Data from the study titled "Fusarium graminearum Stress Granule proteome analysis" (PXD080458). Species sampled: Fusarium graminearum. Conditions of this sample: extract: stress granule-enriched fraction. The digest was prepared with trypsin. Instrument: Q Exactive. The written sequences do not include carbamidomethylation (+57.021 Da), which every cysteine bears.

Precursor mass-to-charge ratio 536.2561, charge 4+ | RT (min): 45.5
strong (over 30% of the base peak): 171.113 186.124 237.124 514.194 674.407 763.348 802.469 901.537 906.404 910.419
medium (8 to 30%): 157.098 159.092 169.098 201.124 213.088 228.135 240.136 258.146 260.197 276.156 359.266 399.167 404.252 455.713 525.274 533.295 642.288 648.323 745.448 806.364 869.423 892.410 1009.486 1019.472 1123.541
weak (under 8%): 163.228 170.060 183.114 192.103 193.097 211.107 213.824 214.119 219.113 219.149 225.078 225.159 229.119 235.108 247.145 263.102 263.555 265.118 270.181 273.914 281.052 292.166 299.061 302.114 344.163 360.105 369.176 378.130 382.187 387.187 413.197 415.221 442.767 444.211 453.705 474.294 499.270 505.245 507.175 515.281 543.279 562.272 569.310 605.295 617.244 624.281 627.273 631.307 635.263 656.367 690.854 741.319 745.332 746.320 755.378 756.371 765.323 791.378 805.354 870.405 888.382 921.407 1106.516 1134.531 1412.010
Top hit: TYKPDWDINVFDDEKEK
Assignment confidence: 99%
PTMs: none | Molecular formula: C97H140N22O33 | Precursor error: -0.0 ppm | Matched intensity: 44% | Bond coverage: 12 of 16 | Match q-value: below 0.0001 | Organism: Gibberella zeae | Neutral mass: 2140.995 Da | Order not shown by the fragments: T1-Y2, K3-D5, E16-K17
Peak labels: y2 at 276.16; y3 at 404.25; y4 at 533.30; y5 at 648.32; y6 at 763.35; y7 at 910.42; y7++ at 455.71; y8 at 1009.49; y8++ at 505.25; y9 at 1123.54; y9++ at 562.27; b2 at 265.12; b5 at 605.30; b6 at 791.38; b7 at 906.40; b7++ at 453.71; y2-H2O at 258.15; y4-H2O at 515.28; y6-H2O at 745.33; y6-NH3 at 746.32; y7-H2O at 892.41; y9-NH3 at 1106.52; b6-H2O++ at 387.19; b7-H2O at 888.38; a2 at 237.12; int DDE at 360.11; int FDD at 378.13; int PDW at 399.17; int FDDE at 507.18; int PDWD at 514.19; int PDWDIN at 741.32; immonium W at 159.09